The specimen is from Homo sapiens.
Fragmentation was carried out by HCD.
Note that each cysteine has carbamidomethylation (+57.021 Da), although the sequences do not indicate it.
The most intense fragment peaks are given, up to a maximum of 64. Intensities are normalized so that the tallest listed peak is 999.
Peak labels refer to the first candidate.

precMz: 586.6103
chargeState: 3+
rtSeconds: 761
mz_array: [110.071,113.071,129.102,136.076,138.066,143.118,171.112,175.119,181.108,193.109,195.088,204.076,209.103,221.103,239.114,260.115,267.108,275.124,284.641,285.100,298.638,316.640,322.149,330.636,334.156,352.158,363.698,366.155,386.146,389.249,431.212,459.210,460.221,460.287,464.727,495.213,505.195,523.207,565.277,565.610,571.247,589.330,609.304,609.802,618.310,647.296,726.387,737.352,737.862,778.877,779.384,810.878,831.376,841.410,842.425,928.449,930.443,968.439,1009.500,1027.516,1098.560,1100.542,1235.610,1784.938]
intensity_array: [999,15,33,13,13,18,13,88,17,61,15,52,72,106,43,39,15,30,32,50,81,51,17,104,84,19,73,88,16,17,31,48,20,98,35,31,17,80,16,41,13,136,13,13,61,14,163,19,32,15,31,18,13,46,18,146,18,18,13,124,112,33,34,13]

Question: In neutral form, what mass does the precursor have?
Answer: Using (m/z − 1.00728) × 3, the mass is 1756.809 Da.

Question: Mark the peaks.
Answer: immonium H at 110.071, internal AV-CO at 143.118, internal AV at 171.112, y1 at 175.119, internal HA-CO at 181.108, internal HA at 209.103, b2-CH4SO at 221.103, internal TH at 239.114, internal HE at 267.108, internal HH at 275.124, b2 at 285.100, b3-CH4SO at 322.149, b5++ at 330.636, y6++ at 363.698, b6++ at 366.155, b3 at 386.146, y3 at 389.249, b8++ at 459.210, y4 at 460.287, y8++ at 464.727, a4 at 495.213, b4-H2O at 505.195, b4 at 523.207, prec-CH4SO+++ at 565.277, y5 at 589.330, y11-H2O++ at 609.304, y11-NH3++ at 609.802, y11++ at 618.310, y6 at 726.387, y13++ at 737.352, y14-CH4SO++ at 778.877, y14++ at 810.878, y7 at 841.410, y8 at 928.449, y9-H2O at 1009.500, y9 at 1027.516, y10 at 1098.560, y11 at 1235.610

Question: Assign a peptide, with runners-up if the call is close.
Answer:
- HM(+15.99)THHAVSDHEATLR | secure, 99%